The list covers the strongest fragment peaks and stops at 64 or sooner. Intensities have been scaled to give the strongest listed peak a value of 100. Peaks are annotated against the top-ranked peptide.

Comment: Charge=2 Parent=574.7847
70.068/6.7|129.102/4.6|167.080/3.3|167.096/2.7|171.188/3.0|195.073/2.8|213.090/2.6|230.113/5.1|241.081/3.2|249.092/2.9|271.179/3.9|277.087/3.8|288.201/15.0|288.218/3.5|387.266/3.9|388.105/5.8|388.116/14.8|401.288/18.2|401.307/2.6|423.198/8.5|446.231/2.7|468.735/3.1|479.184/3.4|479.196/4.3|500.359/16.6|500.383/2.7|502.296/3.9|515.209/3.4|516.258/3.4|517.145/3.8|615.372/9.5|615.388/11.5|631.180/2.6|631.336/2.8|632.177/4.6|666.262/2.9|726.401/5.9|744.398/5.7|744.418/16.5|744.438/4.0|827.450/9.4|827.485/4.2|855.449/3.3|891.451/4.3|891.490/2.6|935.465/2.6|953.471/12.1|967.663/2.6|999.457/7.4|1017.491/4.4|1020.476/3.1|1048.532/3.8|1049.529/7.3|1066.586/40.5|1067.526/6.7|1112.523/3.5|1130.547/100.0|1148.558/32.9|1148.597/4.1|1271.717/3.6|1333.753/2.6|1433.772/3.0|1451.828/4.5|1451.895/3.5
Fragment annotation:
230.113 → a2
241.081 → b2-NH3
271.179 → y2-NH3
288.201 → y2
388.116 → b3-NH3
401.288 → y3
446.231 → y7++
500.359 → y4
615.388 → y5
632.177 → b5-NH3
726.401 → y6-H2O
744.418 → y6
891.451 → y7
999.457 → b8-H2O
1148.558 → parent
Putative peptide: QEM[Oxidation]EDVIRL
Chance of being right: 0.99
Alternatives: none found
Mods: oxidation on M3 | Chemical formula: C47H81N13O18S | Theoretical neutral mass: 1147.5543 Da | Error: +0.5 ppm | Share of listed intensity explained: 32% | Cleavages seen: 6 of 8 | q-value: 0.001 | Precursor neutral mass: 1147.555 Da | Order not fixed by the main ion series: Q1-E2, R8-L9

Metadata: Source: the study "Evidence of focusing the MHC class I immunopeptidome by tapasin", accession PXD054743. The sample was taken from Homo sapiens. Experimental condition: strain: LCL 721.220; material: B-lymphoblast cell line; genotype: HLA-B*44:05 with tapasin; extract: MHC class I immunoaffinity purified peptides, acid eluted; fraction: 2. Digestion protocol: none (no protease). Instrument of acquisition: TripleTOF 5600.